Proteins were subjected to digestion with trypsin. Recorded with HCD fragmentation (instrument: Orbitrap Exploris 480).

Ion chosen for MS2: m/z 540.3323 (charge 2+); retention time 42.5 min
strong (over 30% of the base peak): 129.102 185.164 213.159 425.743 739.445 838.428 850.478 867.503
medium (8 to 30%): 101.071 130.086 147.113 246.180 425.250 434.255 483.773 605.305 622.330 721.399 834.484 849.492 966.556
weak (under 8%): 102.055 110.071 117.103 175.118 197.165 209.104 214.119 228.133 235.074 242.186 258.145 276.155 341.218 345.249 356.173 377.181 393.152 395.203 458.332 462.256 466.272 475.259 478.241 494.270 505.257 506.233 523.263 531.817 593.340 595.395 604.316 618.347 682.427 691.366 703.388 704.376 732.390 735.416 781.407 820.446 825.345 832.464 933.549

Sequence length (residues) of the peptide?
Residues: 10.

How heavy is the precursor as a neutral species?
1078.650 Da, the result of (m/z minus 1.00728) times 2.

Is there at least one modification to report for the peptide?
No.

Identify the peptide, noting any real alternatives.
- LVQGSHIVVK: 0.99

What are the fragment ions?
| m/z | ion |
|---|---|
| 147.113 | y1 |
| 246.180 | y2 |
| 345.249 | y3 |
| 458.332 | y4 |
| 595.395 | y5 |
| 682.427 | y6 |
| 739.445 | y7 |
| 867.503 | y8 |
| 434.255 | y8^2 |
| 213.159 | b2 |
| 341.218 | b3 |
| 622.330 | b6 |
| 735.416 | b7 |
| 834.484 | b8 |
| 933.549 | b9 |
| 129.102 | y1-18 |
| 130.086 | y1-17 |
| 849.492 | y8-18 |
| 850.478 | y8-17 |
| 425.250 | y8-18^2 |
| 425.743 | y8-17^2 |
| 604.316 | b6-18 |
| 605.305 | b6-17 |
| 185.164 | a2 |
| 531.817 | precursor-17^2 |
| 228.133 | internal VQ |
| 395.203 | internal GSHI |
| 101.071 | imm(Q) |
| 110.071 | imm(H) |
Likely co-fragmented peptide: IKGYGVSVEK (2+), giving b2 242.186, y2 276.155, y4 462.256, y6 618.347, y7 781.407, y8 838.428